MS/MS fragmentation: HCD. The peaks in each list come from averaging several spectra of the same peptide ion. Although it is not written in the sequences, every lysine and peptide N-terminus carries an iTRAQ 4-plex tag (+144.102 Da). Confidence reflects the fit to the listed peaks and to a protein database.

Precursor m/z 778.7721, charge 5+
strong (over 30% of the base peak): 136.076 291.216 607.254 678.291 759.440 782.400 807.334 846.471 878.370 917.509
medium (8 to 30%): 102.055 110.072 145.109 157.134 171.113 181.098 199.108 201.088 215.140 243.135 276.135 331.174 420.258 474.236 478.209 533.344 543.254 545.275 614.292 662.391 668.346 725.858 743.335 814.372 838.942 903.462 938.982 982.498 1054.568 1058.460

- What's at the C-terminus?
  Lysine (K).

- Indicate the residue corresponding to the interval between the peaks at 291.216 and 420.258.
  The match is glutamate (E): gap 129.042, residue mass 129.043.

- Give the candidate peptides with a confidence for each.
  #1 ADM[+15.9949]EAEAPTFQALEDFSAELIDSGHHASPEIEK (confidence 0.99)

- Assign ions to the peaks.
  Imm-E: 102.055
Imm-H: 110.072
intact tag: 145.109
int(PT-CO): 171.113
int(PT-H2O): 181.098
int(PT): 199.108
int(EA): 201.088
int(LE-CO): 215.140
int(LE): 243.135
int(FQ): 276.135
y(1)+: 291.216
b(2)+: 331.174
y(2)+: 420.258
int(PTFQ): 474.236
b(3)+: 478.209
y(3)+: 533.344
b(4)-CH4SO+: 543.254
int(PTFQA): 545.275
b(4)+: 607.254
b(5)-CH4SO+: 614.292
y(4)+: 662.391
y(11)++: 668.346
b(5)+: 678.291
y(12)++: 725.858
b(6)-CH4SO+: 743.335
y(5)+: 759.440
y(13)++: 782.400
b(6)+: 807.334
b(7)-CH4SO+: 814.372
y(14)++: 838.942
y(6)+: 846.471
b(7)+: 878.370
y(15)++: 903.462
y(7)+: 917.509
y(16)++: 938.982
y(17)++: 982.498
y(8)+: 1054.568
b(9)-H2O+: 1058.460

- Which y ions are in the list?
  y1, y2, y3, y4, y5, y6, y7, y8, y11, y12, y13, y14, y15, y16 and y17.

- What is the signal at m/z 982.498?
  Peak m/z 982.498 -> y(17)++: the last 17 residues (SAELIDSGHHASPEIEK), charge 2+.

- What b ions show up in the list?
  b2, b3, b4, b5, b6 and b7.